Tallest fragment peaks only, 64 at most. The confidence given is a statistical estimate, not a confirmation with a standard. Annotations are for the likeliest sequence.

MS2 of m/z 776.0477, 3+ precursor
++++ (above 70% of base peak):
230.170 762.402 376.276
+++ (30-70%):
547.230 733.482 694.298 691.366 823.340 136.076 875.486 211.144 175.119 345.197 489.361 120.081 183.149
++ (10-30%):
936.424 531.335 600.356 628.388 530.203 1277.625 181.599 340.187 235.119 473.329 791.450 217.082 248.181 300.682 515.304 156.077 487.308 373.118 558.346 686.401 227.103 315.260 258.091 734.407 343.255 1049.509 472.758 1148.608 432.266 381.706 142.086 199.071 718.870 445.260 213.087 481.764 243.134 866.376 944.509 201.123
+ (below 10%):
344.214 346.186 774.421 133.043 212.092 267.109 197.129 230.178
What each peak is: 175.119 [y1]; 547.230 [y4]; 694.298 [y5]; 823.340 [y6]; 936.424 [y7]; 1049.509 [y8]; 432.266 [b2]; 531.335 [b3]; 691.366 [b4]; 762.402 [b5]; 875.486 [b6]; 1277.625 [b10]; 217.082 [y3-17(2+)]; 530.203 [y4-17]; 944.509 [b7-18]; 734.407 [a5]; 373.118 [internal PC[Carbamidomethyl]D]; 120.081 [F immonium]; 133.043 [C(cam) immonium]; 230.170 [intact tag]
Peptide candidates:
  [TMT6plex]-TTVC[Carbamidomethyl]ALSEADLIEFPC[Carbamidomethyl]DR | 0.99
Modifications: a TMT 6/10/11-plex tag on the N-terminus, carbamidomethylation on C4 and carbamidomethylation on C16; Molecular formula: C96[13C]4H161N24[15N]O34S2; Explained intensity: 45%; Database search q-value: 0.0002; Source protein: TLR4 interactor with leucine rich repeats (Tril, Q496Z2); Residues: 769-786; Species: Rattus norvegicus; Residues whose order the peaks leave open: T1-T2, S7-D10, P15-D17

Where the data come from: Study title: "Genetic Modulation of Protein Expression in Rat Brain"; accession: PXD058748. Species: Rattus norvegicus. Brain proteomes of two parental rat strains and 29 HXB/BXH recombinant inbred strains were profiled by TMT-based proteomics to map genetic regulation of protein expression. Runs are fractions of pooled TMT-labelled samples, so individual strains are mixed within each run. Enzyme: trypsin. Run on Orbitrap Fusion, fragmented with HCD.